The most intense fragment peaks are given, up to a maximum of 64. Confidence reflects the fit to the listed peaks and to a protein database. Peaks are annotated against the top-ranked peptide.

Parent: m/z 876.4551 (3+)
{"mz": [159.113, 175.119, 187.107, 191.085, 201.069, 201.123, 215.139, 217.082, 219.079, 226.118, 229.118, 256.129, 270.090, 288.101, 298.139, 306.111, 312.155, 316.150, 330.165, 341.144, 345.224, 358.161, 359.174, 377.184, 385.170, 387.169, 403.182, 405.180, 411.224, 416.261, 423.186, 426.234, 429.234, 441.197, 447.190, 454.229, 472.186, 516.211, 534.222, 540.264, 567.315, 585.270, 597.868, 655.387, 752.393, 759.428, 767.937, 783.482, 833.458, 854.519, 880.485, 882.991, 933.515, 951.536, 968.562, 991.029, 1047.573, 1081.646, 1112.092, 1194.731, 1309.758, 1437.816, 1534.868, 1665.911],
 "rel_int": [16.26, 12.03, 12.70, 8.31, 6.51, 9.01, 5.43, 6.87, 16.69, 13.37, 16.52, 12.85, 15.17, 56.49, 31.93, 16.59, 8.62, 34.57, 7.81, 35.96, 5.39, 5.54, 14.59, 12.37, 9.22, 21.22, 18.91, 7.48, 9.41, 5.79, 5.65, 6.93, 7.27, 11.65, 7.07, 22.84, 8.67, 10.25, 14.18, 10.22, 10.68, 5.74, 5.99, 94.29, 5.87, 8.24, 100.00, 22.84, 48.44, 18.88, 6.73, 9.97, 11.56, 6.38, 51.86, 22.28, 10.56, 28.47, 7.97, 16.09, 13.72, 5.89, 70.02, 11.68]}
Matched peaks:
internal-SV-28: 159.113
y1: 175.119
internal-SV: 187.107
a2: 191.085
b2-18: 201.069
internal-TV: 201.123
internal-DT: 217.082
b2: 219.079
internal-PQ: 226.118
internal-VE: 229.118
b3-18: 288.101
internal-SVE-18: 298.139
b3: 306.111
internal-IDT-18: 312.155
internal-SVE: 316.150
internal-IDT: 330.165
internal-PQD: 341.144
y3: 345.224
internal-EID: 358.161
a4: 377.184
b4-18: 387.169
internal-SSVE: 403.182
b4: 405.180
y4: 416.261
internal-SVEI: 429.234
internal-DTVM: 447.190
internal-PQDL: 454.229
internal-MPQD: 472.186
b5-18: 516.211
b5: 534.222
internal-PQDLI: 567.315
y12(2+): 597.868
y7: 655.387
y15-17(2+): 759.428
y15(2+): 767.937
y8: 783.482
y16(2+): 833.458
y9: 854.519
y17(2+): 882.991
y18(2+): 933.515
y10-17: 951.536
y10: 968.562
y19(2+): 991.029
y20(2+): 1047.573
y11: 1081.646
y21(2+): 1112.092
y12: 1194.731
y13: 1309.758
y14: 1437.816
y15: 1534.868
y16: 1665.911
Leading candidate: MSSVEIDTVMPQDLINAKPAAAAVR
Certainty: 0.99
Other possibilities: none found
Molecular formula: C112H191N31O37S2
Calculated mass: 2626.3459 Da
Precursor error: -0.9 ppm
Matched intensity: 90%
Backbone bonds with an ion: 20 of 24
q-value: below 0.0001
From protein: DNA-directed RNA polymerase subunit beta (rpoB, Q5LMQ5)
Location: 499-523
Species: Ruegeria pomeroyi
Observed mass: 2626.343 Da
Residues whose order the peaks leave open: M1-S2, P19-A21, A23-V24

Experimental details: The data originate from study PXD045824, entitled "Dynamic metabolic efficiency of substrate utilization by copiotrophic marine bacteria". Organisms in this study: Alteromonas macleodii and Ruegeria pomeroyi DSS-3. Sample details: strain: DSS-3; material: cells; medium: glucose + acetate. The peptides come from proteins digested with trypsin. Instrument for these spectra: Orbitrap Fusion.